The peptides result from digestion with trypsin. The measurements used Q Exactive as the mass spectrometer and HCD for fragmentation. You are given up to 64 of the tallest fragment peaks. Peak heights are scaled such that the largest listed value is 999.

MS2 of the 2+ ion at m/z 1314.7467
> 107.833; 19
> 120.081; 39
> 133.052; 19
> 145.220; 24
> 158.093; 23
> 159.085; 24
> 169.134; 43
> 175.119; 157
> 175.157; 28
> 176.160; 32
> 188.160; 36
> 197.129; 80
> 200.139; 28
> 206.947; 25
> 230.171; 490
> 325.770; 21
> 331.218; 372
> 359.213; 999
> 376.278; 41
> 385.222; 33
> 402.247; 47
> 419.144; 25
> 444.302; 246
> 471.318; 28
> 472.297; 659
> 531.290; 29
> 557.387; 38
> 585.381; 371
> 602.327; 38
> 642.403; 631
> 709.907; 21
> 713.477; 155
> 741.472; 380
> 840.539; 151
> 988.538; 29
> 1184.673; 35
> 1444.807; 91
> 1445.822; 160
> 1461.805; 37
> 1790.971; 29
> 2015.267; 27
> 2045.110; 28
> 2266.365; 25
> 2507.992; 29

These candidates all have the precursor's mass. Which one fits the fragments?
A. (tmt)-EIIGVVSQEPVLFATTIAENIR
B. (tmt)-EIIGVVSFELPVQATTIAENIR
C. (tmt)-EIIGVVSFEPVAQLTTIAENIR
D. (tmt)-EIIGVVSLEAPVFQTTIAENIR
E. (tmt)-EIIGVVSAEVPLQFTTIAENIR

Choice A ((tmt)-EIIGVVSQEPVLFATTIAENIR). In terms of matched b and y ions, the counts are 13 for A, 11 for B, 10 for C, 10 for D and 10 for E.

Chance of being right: 99%
Fragment annotation: 359.213 b1, 472.297 b2, 642.403 b4, 230.171 whole tag, 741.472 b5, 331.218 a1, 585.381 b3, 444.302 a2, 175.119 y1, 713.477 a5, 840.539 b6, 1444.807 y13, 197.129 PV internal, 402.247 y3, 169.134 PV-CO internal, 120.081 F immonium, 602.327 y5, 557.387 a3, 1184.673 b9, 385.222 y3-NH3, 531.290 y4, 988.538 y9, 158.093 y1-NH3